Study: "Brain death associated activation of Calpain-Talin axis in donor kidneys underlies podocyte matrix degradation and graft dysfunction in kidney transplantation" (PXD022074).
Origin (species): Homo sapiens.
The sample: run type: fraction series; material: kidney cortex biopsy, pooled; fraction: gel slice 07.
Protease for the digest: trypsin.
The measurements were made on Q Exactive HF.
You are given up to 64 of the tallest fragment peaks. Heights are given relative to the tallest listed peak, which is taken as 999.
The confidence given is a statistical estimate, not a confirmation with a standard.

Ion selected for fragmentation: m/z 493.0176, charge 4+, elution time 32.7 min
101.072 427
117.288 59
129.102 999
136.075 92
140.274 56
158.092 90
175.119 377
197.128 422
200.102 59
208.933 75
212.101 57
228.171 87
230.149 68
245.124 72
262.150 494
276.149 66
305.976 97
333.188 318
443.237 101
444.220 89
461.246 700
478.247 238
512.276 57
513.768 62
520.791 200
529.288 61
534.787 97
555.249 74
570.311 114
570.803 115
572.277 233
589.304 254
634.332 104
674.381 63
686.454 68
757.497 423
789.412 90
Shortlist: {"VKADKDSPNLAQLQQASR": "very strong"}
Modifications: none
Error: +1.2 ppm
Intensity explained: 55%
Bonds covered: 10 of 17
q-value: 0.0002
Protein match: Huntingtin-interacting protein 1 (HIP1, O00291)
Position in protein: 923-940
Measured neutral mass: 1968.041 Da
Fragment matches: 101.072 [immonium Q], 158.092 [y1-NH3], 175.119 [y1], 200.102 [int AQ], 212.101 [int PN], 228.171 [b2], 245.124 [y2-NH3], 262.150 [y2], 333.188 [y3], 443.237 [y4-H2O], 444.220 [y4-NH3], 461.246 [y4], 478.247 [b9++], 534.787 [b10++], 570.311 [b11++], 572.277 [y5-NH3], 589.304 [y5], 634.332 [b12++]